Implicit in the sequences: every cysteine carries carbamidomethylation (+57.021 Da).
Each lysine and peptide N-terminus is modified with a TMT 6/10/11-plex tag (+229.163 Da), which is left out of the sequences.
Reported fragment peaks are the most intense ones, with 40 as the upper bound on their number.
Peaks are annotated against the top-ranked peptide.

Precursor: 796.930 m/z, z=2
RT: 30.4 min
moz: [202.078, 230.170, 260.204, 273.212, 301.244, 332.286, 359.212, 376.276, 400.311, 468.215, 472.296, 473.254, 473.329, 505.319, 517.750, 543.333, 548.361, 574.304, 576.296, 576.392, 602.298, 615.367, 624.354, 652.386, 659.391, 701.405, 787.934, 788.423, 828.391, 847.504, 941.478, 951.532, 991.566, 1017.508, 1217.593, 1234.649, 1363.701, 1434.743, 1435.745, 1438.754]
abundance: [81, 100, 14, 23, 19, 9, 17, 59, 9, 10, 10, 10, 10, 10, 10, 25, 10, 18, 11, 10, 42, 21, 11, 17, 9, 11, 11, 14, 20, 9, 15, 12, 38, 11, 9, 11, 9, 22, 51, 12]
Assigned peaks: [(376.276, "y1+ +K"), (505.319, "y2+ +E"), (652.386, "y3+ +F"), (991.566, "y6+ +PEI"), (1234.649, "y8+ +NE"), (359.212, "b1+ +E"), (473.254, "b2+ +N"), (602.298, "b3+ +E"), (828.391, "b5+ +PE"), (941.478, "b6+ +I"), (1217.593, "b8+ +FE"), (574.304, "a3+"), (787.934, "precursor-H2O++"), (788.423, "precursor-NH3++"), (230.170, "whole tag")]
Best match: ENEPEIFEK
Certainty: confident
Modified residues: only the fixed ones | Calculated monoisotopic mass: 1591.8499 Da | Intensity explained: 48% | Bond coverage: 7 of 8 | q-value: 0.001 | Measured neutral mass: 1591.845 Da | Residues the ladder does not order: P4-E5

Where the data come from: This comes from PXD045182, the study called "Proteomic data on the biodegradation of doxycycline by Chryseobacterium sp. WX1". The material is from Chryseobacterium sp. P567. Experimental condition: strain: WX1; material: cells; time: 24 h; medium: doxycycline degradation medium. Peptides were produced with trypsin as the protease. Mass spectrometer: Orbitrap Exploris 480. Fragmentation method: HCD.